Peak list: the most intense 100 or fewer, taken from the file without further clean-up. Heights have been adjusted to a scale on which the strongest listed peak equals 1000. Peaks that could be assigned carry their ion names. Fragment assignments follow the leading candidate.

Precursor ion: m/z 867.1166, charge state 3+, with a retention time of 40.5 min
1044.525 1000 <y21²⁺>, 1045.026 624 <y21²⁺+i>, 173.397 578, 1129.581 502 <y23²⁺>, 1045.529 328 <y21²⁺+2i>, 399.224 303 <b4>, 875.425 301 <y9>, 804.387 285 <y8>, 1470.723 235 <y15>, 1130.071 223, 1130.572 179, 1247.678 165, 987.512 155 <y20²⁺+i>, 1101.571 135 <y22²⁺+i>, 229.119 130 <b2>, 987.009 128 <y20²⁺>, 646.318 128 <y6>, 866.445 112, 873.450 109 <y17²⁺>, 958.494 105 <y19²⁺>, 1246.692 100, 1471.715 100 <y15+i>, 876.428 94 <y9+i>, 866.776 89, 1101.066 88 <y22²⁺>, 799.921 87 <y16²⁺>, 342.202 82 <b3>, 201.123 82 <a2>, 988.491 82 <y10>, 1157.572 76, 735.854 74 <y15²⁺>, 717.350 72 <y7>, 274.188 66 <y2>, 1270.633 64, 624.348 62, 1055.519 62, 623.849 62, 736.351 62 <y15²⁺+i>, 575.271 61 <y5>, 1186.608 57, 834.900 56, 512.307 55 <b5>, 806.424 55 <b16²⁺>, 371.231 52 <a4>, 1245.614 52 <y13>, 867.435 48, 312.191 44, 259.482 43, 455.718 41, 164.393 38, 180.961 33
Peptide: DLLGIN[Deamidated]GGIFKPQGEAIASAAAN[Deamidated]DVR
ID confidence: 99%
Modified residues: deamidation on N6 and deamidation on N23
Intensity explained: 73%
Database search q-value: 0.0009
Protein match: Malate dehydrogenase (mdh, A0A0D8FV66)
Position in protein: 100-125
Taxon: Ferrimicrobium acidiphilum
Neutral mass: 2598.328 Da
Residues whose order the peaks leave open: D1-L2, G8-I9, P12-Q13, G14-A16, A22-D24, V25-R26

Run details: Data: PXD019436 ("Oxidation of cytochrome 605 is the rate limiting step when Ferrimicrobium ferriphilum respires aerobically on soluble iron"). The sample was sourced from Ferrimicrobium acidiphilum DSM 19497. Conditions of this sample: run type: fraction series; strain: DSM 19497; material: cells; fraction: basic reverse phase fraction 11. The proteins had been digested by trypsin. Tandem mass spectra were obtained on Orbitrap Fusion by means of HCD fragmentation.